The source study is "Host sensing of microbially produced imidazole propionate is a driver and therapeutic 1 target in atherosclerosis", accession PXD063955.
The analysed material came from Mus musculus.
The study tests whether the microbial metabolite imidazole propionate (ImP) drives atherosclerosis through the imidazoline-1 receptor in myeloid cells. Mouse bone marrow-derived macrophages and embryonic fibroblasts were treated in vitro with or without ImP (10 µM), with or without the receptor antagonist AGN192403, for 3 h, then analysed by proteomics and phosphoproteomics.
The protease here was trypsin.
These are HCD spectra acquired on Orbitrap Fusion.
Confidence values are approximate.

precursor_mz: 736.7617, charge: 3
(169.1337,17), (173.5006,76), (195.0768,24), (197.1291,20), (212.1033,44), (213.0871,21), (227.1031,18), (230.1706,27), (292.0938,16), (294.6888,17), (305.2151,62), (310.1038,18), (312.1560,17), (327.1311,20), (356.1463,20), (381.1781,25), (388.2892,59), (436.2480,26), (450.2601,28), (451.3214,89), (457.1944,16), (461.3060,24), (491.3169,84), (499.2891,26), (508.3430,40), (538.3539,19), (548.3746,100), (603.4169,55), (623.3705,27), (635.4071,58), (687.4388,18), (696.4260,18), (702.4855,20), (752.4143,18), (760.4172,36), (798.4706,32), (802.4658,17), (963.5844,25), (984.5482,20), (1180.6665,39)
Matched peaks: 548.3746 y2 | 451.3214 y1 | 305.2151 intact tag | 635.4071 y3 | 603.4169 internal GLK(tmtpro) | 212.1033 b2 | 1180.6665 y7 | 798.4706 y4 | 195.0768 b2-NH3 | 702.4855 internal VGLK(tmtpro) | 984.5482 y5 | 327.1311 b3 | 310.1038 b3-NH3 | 312.1560 internal PDV
Sequence: NPDVGLK(tmtpro)PVWYSPK(tmtpro)
Reliability: 0.99
Formula: C92[13C]14H164N20[15N]4O26; Bond coverage: 8 of 13; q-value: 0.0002; Protein's organism: Mus musculus; Neutral mass: 2207.263 Da